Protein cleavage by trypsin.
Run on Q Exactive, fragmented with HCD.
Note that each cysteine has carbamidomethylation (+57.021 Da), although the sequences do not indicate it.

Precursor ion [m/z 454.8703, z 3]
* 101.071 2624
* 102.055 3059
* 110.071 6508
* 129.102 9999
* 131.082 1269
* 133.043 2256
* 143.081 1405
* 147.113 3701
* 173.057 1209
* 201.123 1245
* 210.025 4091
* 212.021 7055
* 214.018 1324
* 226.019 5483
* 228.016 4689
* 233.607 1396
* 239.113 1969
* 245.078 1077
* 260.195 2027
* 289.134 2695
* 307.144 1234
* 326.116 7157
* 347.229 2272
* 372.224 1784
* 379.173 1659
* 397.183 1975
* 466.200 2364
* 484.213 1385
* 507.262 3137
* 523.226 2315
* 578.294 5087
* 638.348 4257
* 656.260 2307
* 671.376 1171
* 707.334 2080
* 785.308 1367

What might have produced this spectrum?
HTSASGDEACSLK, almost certain, 99%

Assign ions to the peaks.
102.055 (Imm-E) | 110.071 (Imm-H) | 129.102 (y1-H2O) | 133.043 (Imm-C(cam)) | 147.113 (y1) | 233.607 (b5-H2O(2+)) | 239.113 (b2) | 260.195 (y2) | 347.229 (y3) | 379.173 (b4-H2O) | 397.183 (b4) | 466.200 (b5-H2O) | 484.213 (b5) | 507.262 (y4) | 523.226 (b6-H2O) | 578.294 (y5) | 656.260 (b7) | 707.334 (y6) | 785.308 (b8)

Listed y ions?
y1, y2, y3, y4, y5 and y6.

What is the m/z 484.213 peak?
m/z 484.213 is identified as b5, representing the first 5 residues (HTSAS), charge 1+.

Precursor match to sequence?
We calculate m/z 454.8700, so the error is +0.7 ppm.

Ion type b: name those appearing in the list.
b2, b4, b5, b7 and b8.